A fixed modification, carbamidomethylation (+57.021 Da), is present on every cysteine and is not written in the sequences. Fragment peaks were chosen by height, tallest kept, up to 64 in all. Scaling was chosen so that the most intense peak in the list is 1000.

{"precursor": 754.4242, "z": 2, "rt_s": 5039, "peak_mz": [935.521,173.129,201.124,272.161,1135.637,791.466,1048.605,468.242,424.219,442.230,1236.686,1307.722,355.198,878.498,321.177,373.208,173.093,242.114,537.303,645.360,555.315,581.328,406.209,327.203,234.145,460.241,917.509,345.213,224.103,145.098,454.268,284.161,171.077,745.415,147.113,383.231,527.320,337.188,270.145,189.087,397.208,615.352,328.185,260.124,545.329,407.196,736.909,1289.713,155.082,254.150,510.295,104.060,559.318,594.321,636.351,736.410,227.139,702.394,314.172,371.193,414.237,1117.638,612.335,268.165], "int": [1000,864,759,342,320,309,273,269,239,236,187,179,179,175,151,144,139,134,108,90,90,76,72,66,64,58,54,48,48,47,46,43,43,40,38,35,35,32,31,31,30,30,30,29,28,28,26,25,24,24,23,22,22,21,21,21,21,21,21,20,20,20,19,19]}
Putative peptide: SIATSIGSPLIFSSK
How sure: 0.99
Alternative assignments: nothing close
Mods: none | Molecular formula: C68H114N16O22 | Calculated monoisotopic mass: 1506.8294 Da | Share of listed intensity explained: 86% | Bonds covered: 12 of 14 | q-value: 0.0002 | Measured neutral mass: 1506.834 Da
Explained peaks: 935.521 -> y9, 173.129 -> a2, 201.124 -> b2, 272.161 -> b3, 1135.637 -> y11, 791.466 -> y7, 1048.605 -> y10, 468.242 -> y4, 442.230 -> b5-H2O, 1236.686 -> y12, 1307.722 -> y13, 355.198 -> b4-H2O, 878.498 -> y8, 321.177 -> y3, 373.208 -> b4, 173.093 -> int AT, 242.114 -> int GSP, 645.360 -> y13-H2O^2+, 555.315 -> b6-H2O, 581.328 -> y5, 234.145 -> y2, 460.241 -> b5, 917.509 -> y9-H2O, 345.213 -> a4, 224.103 -> int GSP-H2O, 145.098 -> int AT-CO, 171.077 -> int TS-H2O, 745.415 -> p-H2O^2+, 147.113 -> y1, 189.087 -> int TS, 260.124 -> int ATS, 1289.713 -> y13-H2O, 155.082 -> int AT-H2O, 254.150 -> b3-H2O, 559.318 -> y11-H2O^2+, 702.394 -> y14-NH3^2+, 612.335 -> b7-H2O

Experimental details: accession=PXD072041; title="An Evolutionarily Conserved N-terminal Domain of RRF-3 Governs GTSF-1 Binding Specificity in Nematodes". Species in the dataset: Caenorhabditis briggsae and Pristionchus pacificus. Recorded for this sample: material: whole animals (gravid adults); genotype: wild type; treatment: IgG control (rabbit IgG); time: adult; extract: immunoprecipitation. Protease: trypsin. MS instrument: Q Exactive Plus | fragmentation: HCD.